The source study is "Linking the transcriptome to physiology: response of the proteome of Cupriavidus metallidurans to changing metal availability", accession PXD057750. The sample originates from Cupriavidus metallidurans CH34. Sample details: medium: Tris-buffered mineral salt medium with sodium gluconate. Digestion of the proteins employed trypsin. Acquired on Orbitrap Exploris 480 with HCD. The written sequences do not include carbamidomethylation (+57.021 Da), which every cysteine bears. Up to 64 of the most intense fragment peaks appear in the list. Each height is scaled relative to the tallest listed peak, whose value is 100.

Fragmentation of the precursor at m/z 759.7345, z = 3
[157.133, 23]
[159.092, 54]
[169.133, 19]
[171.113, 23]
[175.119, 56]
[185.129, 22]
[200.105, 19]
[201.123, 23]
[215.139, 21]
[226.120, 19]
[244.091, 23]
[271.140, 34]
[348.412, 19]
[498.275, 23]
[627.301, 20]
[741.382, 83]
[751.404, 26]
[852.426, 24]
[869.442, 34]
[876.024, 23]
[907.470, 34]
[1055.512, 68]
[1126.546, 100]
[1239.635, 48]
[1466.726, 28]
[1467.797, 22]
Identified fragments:
- 175.119: y1 +R
- 498.275: y4 +SVH
- 741.382: y6 +GW
- 869.442: y7 +Q
- 1055.512: y8 +W
- 1126.546: y9 +A
- 1239.635: y10 +L
- 200.105: b2 +QA
- 271.140: b3 +A
- 627.301: b7
- 852.426: y7-NH3
- 907.470: b10-H2O
- 157.133: internal AL-CO
- 171.113: internal LG
- 185.129: internal AL
- 244.091: internal GDA
- 159.092: immonium W
Candidate peptides:
1. QAALGDALANLLAWQGWSVHR 99%
Mods: none
Error: +0.1 ppm
Explained intensity: 77%
Bonds covered: 10 of 20
From protein: Arginine--tRNA ligase (argS, Q1LS94)
Residues: 145-165
Protein's organism: Cupriavidus metallidurans
Measured neutral mass: 2276.182 Da
Order not fixed by the main ion series: Q1-A2, L4-A7, L8-L11, G16-W17, S18-H20